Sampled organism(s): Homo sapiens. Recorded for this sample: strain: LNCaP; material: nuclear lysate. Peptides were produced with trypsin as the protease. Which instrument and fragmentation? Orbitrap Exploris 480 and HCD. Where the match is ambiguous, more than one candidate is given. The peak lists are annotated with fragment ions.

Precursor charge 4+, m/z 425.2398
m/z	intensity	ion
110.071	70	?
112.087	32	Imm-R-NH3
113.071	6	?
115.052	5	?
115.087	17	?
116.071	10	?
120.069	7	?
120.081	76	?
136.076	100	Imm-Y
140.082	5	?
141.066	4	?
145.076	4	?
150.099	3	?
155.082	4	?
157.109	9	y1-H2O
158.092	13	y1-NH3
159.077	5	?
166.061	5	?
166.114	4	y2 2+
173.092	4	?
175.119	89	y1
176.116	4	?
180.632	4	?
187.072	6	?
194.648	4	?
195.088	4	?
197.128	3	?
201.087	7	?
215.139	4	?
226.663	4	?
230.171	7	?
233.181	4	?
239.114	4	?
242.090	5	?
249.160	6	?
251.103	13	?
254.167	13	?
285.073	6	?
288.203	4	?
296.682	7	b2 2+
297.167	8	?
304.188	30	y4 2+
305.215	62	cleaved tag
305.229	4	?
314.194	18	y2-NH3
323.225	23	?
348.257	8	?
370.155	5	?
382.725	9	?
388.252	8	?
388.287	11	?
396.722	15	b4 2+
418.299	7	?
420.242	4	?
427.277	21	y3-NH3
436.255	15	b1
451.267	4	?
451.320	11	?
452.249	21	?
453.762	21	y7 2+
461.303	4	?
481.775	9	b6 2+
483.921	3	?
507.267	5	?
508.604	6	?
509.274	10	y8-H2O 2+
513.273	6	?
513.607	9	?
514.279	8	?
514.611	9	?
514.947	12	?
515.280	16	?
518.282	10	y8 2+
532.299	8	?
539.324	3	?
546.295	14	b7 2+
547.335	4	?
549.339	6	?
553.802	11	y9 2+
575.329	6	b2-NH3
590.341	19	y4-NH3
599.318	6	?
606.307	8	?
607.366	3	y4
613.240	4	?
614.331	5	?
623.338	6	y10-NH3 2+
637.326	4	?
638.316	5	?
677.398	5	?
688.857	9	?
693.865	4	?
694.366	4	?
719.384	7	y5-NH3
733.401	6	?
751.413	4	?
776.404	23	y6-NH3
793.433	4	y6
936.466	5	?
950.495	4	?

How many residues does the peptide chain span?
Residues: 11.

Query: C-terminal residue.
That is arginine (R).

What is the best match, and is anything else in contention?
[TMTpro]-MRAELGEYIRR
Assignment confidence: 99%

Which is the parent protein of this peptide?
Cytoplasmic dynein 1 heavy chain 1 (DYNC1H1, Q14204), residues 2510 to 2520.